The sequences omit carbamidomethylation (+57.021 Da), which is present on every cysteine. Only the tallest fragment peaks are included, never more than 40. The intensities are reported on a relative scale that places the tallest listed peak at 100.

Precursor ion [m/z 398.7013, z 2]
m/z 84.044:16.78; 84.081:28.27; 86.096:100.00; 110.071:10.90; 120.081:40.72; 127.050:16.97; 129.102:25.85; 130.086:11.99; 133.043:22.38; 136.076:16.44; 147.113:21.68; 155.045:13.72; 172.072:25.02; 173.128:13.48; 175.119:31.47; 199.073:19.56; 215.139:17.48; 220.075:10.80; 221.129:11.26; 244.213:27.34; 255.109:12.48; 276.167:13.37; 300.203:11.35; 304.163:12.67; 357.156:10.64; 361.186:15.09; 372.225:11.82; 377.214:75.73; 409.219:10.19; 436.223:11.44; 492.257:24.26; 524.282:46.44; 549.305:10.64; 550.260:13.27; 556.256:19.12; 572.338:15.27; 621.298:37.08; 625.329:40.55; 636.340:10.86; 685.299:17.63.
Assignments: y1 = 175.119, y2 = 276.167, y3 = 377.214, y4 = 524.282, y5 = 625.329, b2 = 172.072, y5-H2O^2 = 304.163, y6-H2O^2 = 361.186, b2-NH3 = 155.045, b3-H2O = 255.109, imm. F = 120.081
Hits:
1. GNTFTTR - 99%
Calculated monoisotopic mass: 795.3875 Da | Precursor mass error: +0.7 ppm | Explained intensity: 36% | Cleavages seen: 5 of 6 | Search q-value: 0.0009

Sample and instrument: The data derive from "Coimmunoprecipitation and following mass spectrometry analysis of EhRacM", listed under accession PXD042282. Derived from Entamoeba histolytica HM-1:IMSS. Sample details: strain: HM-1:IMSS; material: trophozoites; genotype: empty vector (pEhEx-HA mock); treatment: DSP crosslinking; medium: BIS medium; extract: anti-HA co-immunoprecipitation eluate. The digest was prepared with trypsin. Recorded on Orbitrap Fusion Lumos.